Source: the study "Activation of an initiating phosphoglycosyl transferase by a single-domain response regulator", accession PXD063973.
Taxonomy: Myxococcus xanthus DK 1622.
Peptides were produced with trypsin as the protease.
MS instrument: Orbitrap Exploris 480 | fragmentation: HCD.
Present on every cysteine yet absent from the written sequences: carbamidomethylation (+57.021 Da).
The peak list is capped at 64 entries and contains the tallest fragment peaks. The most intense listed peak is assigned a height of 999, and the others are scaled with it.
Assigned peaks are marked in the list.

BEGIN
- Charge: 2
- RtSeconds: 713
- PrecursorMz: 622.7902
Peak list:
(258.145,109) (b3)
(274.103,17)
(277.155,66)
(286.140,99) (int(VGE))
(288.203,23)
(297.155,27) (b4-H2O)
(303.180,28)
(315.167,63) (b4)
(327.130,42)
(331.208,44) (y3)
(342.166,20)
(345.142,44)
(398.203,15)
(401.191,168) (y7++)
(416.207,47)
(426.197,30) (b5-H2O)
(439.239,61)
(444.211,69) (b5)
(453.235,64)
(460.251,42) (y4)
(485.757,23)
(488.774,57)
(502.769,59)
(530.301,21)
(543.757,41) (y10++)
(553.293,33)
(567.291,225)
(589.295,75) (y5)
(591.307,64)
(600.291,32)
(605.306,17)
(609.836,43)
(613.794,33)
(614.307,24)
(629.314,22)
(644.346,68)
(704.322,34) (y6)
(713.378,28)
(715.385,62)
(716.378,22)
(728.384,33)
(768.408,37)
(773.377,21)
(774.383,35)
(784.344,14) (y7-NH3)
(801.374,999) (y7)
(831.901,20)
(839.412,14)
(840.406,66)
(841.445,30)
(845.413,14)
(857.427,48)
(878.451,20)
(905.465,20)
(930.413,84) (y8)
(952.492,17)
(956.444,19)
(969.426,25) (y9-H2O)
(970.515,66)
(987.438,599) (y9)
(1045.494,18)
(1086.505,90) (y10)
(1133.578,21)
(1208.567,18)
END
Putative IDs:
* SAVGEPDEEGVR (0.99)
Mods: none; Chemical formula: C50H81N15O22; Calculated monoisotopic mass: 1243.5681 Da; Precursor error: -1.8 ppm; Share of listed intensity explained: 59%; Cleavages seen: 8 of 11; Organism: Myxococcus xanthus; Measured neutral mass: 1243.566 Da; Peptide ends: one end was not made by the enzyme